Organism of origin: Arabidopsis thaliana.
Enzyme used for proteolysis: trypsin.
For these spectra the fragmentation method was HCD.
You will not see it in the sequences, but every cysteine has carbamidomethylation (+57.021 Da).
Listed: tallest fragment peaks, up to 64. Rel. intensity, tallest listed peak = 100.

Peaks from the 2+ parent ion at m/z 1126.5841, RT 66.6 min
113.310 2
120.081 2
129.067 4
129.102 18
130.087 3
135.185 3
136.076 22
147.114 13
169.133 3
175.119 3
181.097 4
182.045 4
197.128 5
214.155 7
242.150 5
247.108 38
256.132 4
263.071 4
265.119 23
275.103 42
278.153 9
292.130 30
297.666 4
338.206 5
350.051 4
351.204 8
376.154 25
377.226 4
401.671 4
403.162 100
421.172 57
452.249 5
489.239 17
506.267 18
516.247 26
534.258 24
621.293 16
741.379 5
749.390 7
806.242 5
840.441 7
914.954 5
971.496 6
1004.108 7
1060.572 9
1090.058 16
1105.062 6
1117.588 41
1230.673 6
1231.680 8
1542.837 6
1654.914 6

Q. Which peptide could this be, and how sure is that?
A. EYQIIDM(+15.99)LIGPTLKDEVMK [99%]

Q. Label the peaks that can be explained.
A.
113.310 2 ?
120.081 2 ?
129.067 4 ?
129.102 18 y1-H2O
130.087 3 y1-NH3
135.185 3 ?
136.076 22 Y immonium
147.114 13 y1
169.133 3 ?
175.119 3 ?
181.097 4 ?
182.045 4 ?
197.128 5 ?
214.155 7 internal QI-CO
242.150 5 internal QI
247.108 38 ?
256.132 4 internal GPT
263.071 4 internal DM(+15.99)
265.119 23 a2
275.103 42 b2-H2O
278.153 9 y2
292.130 30 internal YQ
297.666 4 ?
338.206 5 ?
350.051 4 ?
351.204 8 ?
376.154 25 internal IDM(+15.99)
377.226 4 y3
401.671 4 ?
403.162 100 b3-H2O
421.172 57 b3
452.249 5 ?
489.239 17 y4-NH3
506.267 18 y4
516.247 26 b4-H2O
534.258 24 b4
621.293 16 y5
741.379 5 ?
749.390 7 y6
806.242 5 ?
840.441 7 ?
914.954 5 ?
971.496 6 ?
1004.108 7 ?
1060.572 9 y9
1090.058 16 ?
1105.062 6 ?
1117.588 41 y10
1230.673 6 y11
1231.680 8 y11 iso1
1542.837 6 ?
1654.914 6 y15-CH4SO

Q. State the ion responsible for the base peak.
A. It is b3-H2O at m/z 403.162: the first 3 residues (EYQ), charge 1+ after loss of water.

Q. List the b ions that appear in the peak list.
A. b3 and b4.